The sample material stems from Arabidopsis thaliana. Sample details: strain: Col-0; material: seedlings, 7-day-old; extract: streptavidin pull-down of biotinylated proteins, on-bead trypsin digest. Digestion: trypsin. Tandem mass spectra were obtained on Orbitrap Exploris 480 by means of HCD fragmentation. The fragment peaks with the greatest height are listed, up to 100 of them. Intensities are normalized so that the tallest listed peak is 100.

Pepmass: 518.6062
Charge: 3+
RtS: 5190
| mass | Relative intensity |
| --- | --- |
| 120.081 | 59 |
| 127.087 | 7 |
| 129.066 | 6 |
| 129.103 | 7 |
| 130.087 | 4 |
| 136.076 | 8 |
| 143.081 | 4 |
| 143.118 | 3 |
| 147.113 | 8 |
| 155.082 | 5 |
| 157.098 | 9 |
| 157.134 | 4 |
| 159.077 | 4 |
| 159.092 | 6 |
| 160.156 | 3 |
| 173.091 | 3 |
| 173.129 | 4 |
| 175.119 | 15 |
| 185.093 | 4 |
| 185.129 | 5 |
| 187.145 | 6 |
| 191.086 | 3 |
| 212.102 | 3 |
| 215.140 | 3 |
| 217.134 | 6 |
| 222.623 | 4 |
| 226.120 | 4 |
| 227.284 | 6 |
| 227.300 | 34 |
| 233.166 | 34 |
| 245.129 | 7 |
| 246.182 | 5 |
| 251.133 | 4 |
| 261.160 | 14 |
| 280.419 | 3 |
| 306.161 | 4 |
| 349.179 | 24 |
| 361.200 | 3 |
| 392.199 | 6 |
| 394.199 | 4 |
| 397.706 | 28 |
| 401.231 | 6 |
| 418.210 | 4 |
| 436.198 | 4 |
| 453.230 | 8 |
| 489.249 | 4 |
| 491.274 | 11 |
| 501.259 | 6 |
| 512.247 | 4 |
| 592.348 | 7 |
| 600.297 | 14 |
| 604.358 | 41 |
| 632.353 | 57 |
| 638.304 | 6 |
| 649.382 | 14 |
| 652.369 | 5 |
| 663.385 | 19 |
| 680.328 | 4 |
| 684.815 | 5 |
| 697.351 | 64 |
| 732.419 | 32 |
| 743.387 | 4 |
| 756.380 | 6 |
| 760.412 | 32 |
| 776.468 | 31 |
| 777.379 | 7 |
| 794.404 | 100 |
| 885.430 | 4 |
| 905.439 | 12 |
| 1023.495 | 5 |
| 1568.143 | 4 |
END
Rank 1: RGFTGLQPPFFMR
Probability: 0.99
Modifications: none
Calculated monoisotopic mass: 1552.7973 Da
Error: -0.3 ppm
Intensity explained: 63%
Bonds covered: 8 of 12
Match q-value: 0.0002
From protein: Serine--tRNA ligase, cytoplasmic (At5g27470, Q39230)
Location: 194-206
Order taken from the database: R1-F3, T4-L6
Explained peaks: 794.404 = y6; 697.351 = y5; 120.081 = imm. F; 632.353 = b6; 604.358 = a6; 760.412 = b7; 732.419 = a7; 397.706 = y6^2+; 349.179 = y5^2+; 175.119 = y1; 600.297 = y4; 905.439 = y7-NH3; 453.230 = y3; 245.129 = int(PF); 777.379 = y6-NH3; 217.134 = int(PF-CO); 501.259 = b5-H2O; 392.199 = int(PFF); 680.328 = y5-NH3; 306.161 = y2; 251.133 = b5-H2O^2+; 226.120 = int(QP); 489.249 = int(PPFF); 159.077 = int(TG); 222.623 = b4-H2O^2+; 436.198 = y3-NH3; 743.387 = b7-NH3; 361.200 = b3